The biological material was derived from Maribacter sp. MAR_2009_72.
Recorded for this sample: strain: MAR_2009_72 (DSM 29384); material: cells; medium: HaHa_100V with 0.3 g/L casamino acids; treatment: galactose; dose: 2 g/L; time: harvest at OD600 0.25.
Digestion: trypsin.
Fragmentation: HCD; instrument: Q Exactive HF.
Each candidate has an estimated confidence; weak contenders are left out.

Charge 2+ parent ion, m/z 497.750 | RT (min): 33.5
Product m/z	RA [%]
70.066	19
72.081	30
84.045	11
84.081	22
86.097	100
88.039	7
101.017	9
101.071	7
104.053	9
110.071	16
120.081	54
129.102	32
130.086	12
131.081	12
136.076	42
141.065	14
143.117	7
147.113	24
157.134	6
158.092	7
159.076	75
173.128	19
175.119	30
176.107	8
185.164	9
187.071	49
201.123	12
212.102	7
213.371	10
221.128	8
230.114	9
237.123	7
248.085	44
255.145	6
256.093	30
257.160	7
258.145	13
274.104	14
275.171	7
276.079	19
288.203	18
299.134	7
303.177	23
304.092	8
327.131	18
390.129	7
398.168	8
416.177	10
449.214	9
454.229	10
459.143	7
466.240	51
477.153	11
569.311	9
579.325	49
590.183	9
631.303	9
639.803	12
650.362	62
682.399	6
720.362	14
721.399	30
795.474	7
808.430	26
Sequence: DASAAIYGAR (0.99)
Modified residues: none
Chemical formula: C42H67N13O15
Monoisotopic mass: 993.4880 Da
Explained intensity: 53%
Cleavages seen: 7 of 9
Neutral mass: 993.485 Da
Stretches of unproven order: D1-A2, G8-A9
Labelled peaks:
ion	m/z
L/I immonium	86.097
a1	88.039
Y immonium	136.076
y1-NH3	158.092
a2	159.076
y1	175.119
b2	187.071
internal ASA-H2O	212.102
internal ASA	230.114
b3-H2O	256.093
b3	274.104
y3	303.177
b4-H2O	327.131
b5-H2O	398.168
b5	416.177
y4-NH3	449.214
y4	466.240
y5	579.325
y6	650.362
y7	721.399
y8	808.430